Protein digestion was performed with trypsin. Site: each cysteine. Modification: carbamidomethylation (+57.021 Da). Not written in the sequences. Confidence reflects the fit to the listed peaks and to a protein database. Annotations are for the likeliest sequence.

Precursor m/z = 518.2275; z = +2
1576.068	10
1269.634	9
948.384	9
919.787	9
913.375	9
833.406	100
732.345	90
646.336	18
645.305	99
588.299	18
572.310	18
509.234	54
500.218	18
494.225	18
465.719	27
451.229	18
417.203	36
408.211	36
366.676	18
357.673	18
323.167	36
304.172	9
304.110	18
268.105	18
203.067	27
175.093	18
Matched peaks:
304.172 y2 +ER
451.229 y3 +F
588.299 y4 +H
645.305 y5 +G
323.167 y5++
732.345 y6 +S
366.676 y6++
833.406 y7 +T
417.203 y7++
948.384 y8 +D
203.067 b2 +SD
304.110 b3 +T
357.673 y6-H2O++
465.719 y8-H2O++
509.234 p-H2O++
Assignment: SDTSGHFER
Estimated confidence: 0.99
Other possibilities: none in contention
Chemical formula: C42H62N14O17
Precursor error: -1.2 ppm
Matched intensity: 76%
Backbone bonds with an ion: 7 of 8
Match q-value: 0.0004
Measured neutral mass: 1034.440 Da
Order not fixed by the main ion series: E8-R9